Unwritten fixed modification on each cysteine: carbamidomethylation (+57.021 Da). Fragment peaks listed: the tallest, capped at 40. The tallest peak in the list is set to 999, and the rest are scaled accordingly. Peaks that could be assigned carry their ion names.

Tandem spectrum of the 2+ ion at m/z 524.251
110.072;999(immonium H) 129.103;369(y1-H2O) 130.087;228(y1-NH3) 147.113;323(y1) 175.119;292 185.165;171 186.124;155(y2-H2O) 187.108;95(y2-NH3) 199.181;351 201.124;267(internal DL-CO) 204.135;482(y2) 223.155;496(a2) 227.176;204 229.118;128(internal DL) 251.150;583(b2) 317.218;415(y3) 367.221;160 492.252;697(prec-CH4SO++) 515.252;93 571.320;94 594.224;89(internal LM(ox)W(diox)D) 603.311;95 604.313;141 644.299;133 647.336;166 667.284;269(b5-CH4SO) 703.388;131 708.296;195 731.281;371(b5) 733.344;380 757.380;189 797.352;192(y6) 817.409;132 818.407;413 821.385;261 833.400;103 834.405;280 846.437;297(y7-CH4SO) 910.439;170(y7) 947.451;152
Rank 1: HLM(ox)W(diox)DLGK
Confidence in the match: highly likely
PTMs: oxidation on M3 and dioxidation on W4; Chemical formula: C46H70N12O14S; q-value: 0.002; Observed mass: 1046.487 Da; Order not fixed by the main ion series: M3-D5

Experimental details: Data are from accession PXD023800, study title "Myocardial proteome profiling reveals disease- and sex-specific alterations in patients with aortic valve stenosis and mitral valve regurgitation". This one is from Homo sapiens. Sample conditions: run type: pooled QC; method: Q Exactive HF-X, label-free data-dependent acquisition, unfractionated. The protein sample was treated with trypsin for digestion. The peptide ions were fragmented by HCD.